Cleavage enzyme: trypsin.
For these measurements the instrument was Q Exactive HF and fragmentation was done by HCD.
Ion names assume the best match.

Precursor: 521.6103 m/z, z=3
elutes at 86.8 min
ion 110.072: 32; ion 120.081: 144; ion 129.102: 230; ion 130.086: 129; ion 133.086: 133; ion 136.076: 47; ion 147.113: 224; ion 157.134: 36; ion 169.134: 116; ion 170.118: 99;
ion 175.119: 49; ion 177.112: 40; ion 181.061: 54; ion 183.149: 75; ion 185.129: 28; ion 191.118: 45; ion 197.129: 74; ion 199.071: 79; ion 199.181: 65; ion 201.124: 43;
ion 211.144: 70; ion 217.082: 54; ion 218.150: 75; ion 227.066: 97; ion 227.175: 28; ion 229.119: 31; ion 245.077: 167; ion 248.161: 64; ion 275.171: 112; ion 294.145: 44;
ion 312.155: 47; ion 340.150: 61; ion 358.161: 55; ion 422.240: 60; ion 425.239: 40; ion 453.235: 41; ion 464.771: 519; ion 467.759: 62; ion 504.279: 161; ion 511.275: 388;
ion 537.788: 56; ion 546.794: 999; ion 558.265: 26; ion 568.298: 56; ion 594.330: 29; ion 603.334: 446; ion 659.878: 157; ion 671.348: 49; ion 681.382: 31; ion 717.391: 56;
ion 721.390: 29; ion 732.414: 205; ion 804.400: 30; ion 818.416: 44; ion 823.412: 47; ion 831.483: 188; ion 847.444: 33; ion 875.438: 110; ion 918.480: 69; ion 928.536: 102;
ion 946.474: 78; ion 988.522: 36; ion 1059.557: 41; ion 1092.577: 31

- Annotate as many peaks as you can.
  120.081 (imm F); 129.102 (y1-H2O); 130.086 (y1-NH3); 147.113 (y1); 157.134 (internal-LA-CO); 185.129 (internal-LA); 199.181 (internal-LL-CO); 201.124 (y2-NH3); 217.082 (a2); 218.150 (y2); 227.066 (b2-H2O); 227.175 (internal-LL); 229.119 (internal-DL); 245.077 (b2); 275.171 (y3); 340.150 (b3-H2O); 358.161 (b3); 422.240 (y4); 453.235 (b4-H2O); 467.759 (y9²⁺); 511.275 (y10²⁺); 537.788 (y11-H2O²⁺); 546.794 (y11²⁺); 594.330 (y12-H2O²⁺); 603.334 (y12²⁺); 659.878 (y13²⁺); 717.391 (y14²⁺); 721.390 (y7); 1092.577 (y11)

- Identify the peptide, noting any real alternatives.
  - EDLLASGRGELFGAK | 99%

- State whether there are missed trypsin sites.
  Count: 1. Location: after R8.

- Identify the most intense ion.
  Ion y11²⁺ is the peak at m/z 546.794: the last 11 residues (ASGRGELFGAK), charge 2+.

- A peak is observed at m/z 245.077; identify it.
  Peak at m/z 245.077, assigned b2: the first 2 residues (ED), charge 1+.